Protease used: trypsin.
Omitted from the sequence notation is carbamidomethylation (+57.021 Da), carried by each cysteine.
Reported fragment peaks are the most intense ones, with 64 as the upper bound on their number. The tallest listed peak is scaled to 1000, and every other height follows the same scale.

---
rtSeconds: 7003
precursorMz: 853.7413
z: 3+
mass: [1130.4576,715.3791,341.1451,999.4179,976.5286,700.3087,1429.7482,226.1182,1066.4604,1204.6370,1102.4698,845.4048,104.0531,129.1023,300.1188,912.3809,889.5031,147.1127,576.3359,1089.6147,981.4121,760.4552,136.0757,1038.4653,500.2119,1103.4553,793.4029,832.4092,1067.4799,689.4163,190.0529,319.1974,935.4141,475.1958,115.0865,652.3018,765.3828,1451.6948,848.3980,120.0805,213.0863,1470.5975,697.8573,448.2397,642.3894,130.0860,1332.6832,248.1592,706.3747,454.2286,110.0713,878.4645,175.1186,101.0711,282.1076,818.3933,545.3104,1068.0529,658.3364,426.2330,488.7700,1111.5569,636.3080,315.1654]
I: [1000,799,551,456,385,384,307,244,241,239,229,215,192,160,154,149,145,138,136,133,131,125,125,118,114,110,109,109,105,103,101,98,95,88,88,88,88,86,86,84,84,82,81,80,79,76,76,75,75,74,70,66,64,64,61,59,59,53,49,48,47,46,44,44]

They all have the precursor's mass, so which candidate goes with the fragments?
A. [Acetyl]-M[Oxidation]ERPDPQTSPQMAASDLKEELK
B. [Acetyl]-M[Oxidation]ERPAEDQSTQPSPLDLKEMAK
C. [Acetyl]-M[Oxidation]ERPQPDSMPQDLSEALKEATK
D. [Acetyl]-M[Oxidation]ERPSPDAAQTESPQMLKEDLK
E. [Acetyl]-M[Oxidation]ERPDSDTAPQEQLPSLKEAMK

C fits best.

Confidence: secure
What each peak is:
* 1130.4576 = b9
* 715.3791 = y13 2+
* 341.1451 = int QPD
* 999.4179 = b8
* 976.5286 = y9
* 700.3087 = b5
* 1429.7482 = y13
* 226.1182 = int PQ
* 1066.4604 = b9-CH4SO
* 1204.6370 = y11
* 1102.4698 = a9
* 104.0531 = immonium M
* 129.1023 = y1-H2O
* 300.1188 = int PDS
* 912.3809 = b7
* 889.5031 = y8
* 147.1127 = y1
* 576.3359 = y5
* 1089.6147 = y10
* 981.4121 = b8-H2O
* 760.4552 = y7
* 500.2119 = b8 2+
* 832.4092 = prec-CH4SO 3+
* 689.4163 = y6
* 190.0529 = b1
* 319.1974 = y3
* 935.4141 = b8-CH4SO
* 475.1958 = b3
* 213.0863 = int PD
* 1470.5975 = b12
* 448.2397 = y4
* 130.0860 = y1-NH3
* 248.1592 = y2
* 706.3747 = y13-H2O 2+
* 454.2286 = int PQDL
* 101.0711 = immonium Q
* 282.1076 = int PDS-H2O
* 545.3104 = y10 2+
* 658.3364 = y12-NH3 2+
* 488.7700 = y9 2+
* 636.3080 = b5-CH4SO